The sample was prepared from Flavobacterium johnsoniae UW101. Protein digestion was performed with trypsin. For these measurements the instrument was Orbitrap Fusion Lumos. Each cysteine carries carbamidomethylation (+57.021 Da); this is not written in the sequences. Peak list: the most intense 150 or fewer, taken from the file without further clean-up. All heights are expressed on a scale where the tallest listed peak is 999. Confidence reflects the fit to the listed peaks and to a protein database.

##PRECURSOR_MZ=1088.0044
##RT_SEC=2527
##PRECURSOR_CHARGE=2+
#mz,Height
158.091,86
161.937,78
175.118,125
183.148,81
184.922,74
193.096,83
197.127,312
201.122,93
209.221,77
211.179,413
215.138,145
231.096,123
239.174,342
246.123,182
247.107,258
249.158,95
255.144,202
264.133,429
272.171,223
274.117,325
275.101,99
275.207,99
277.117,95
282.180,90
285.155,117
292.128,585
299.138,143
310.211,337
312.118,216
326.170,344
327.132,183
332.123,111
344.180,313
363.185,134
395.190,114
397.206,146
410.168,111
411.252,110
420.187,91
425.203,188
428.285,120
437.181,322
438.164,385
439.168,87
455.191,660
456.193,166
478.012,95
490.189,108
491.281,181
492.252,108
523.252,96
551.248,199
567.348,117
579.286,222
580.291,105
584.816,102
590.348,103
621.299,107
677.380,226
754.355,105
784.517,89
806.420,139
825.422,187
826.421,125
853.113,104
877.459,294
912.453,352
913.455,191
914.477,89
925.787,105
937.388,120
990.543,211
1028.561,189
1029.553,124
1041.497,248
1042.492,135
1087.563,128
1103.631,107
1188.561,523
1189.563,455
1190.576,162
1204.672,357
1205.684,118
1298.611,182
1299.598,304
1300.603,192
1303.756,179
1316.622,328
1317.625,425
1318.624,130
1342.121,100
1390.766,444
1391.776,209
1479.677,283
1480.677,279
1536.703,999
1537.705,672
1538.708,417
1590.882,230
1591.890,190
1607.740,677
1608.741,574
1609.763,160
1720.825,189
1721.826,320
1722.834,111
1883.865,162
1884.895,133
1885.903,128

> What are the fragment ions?
y13 1536.703, y14 1607.740, y13 iso1 1537.705, b3 455.191, b2 292.128, y14 iso1 1608.741, y10 1188.561, y10 iso1 1189.563, a2 264.133, y11 iso1 1317.625, y13 iso2 1538.708, b3-NH3 438.164, y8 912.453, y11 1316.622, b2-H2O 274.117, b3-H2O 437.181, y15 iso1 1721.826, y11-NH3 1299.598, y12 1479.677, y12 iso1 1480.677, y9 1041.497, y2 272.171, y5 579.286, y2-NH3 255.144, b4-NH3 551.248, y11-NH3 iso1 1300.603, y8 iso1 913.455, y15 1720.825, y7 825.422, internal-YY 327.132, y11-H2O 1298.611, b3 iso1 456.193, y10 iso2 1190.576, internal-YY-CO 299.138, y9 iso1 1042.492, y11 iso2 1318.624, y1 175.118, y7 iso1 826.421, y15 iso2 1722.834, y4 492.252, b5-H2O 621.299, y5 iso1 580.291, b2-NH3 275.101, internal-FE 277.117, internal-AGYQ 420.187, b3-NH3 iso1 439.168, y1-NH3 158.091

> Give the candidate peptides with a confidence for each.
QYYLAGYQFESFVSGYPR, confident
Probably mixed in: LTEIESLSVTLLAESVKSEK (2+), giving b2 215.138, b3 344.180, y3 363.185, y4 491.281, y5 590.348, y6 677.380, y7 806.420, y8 877.459, y9 990.543, y10 1103.631, y11 1204.672, y13 1390.766, y15 1590.882